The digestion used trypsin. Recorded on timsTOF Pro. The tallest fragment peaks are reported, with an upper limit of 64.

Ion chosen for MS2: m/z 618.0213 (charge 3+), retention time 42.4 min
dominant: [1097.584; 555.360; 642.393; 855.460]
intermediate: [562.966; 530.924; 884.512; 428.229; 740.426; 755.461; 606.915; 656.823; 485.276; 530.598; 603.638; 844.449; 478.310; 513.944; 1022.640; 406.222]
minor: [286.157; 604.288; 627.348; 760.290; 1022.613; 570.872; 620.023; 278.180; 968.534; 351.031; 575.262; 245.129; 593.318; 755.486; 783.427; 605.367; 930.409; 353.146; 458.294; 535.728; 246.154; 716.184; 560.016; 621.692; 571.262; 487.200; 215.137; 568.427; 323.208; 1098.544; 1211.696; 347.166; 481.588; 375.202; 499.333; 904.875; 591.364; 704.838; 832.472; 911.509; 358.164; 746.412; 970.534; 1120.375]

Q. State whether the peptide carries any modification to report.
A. No modifications to list.

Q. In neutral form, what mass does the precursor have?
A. Neutral mass = 3 × (m/z − 1.00728) = 1851.042 Da.

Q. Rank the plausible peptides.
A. IRVEELDLELSPVLAR (confidence 99%)

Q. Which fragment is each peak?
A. [(246.154, "y2"), (555.360, "y5"), (278.180, "y5++"), (642.393, "y6"), (755.486, "y7"), (884.512, "y8"), (627.348, "b5"), (740.426, "b6"), (855.460, "b7"), (428.229, "b7++"), (968.534, "b8"), (1097.584, "b9"), (783.427, "y14-NH3++"), (487.200, "internal EELD")]

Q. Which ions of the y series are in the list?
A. y2, y5, y6, y7 and y8.

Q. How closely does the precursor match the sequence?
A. Calc. m/z 618.0228, error -2.4 ppm.

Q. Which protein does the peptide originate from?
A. Small ribosomal subunit protein bS6 (rpsF, B8GVN6), residues 91 to 106.

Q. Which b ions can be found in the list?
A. b5, b6, b7, b8 and b9.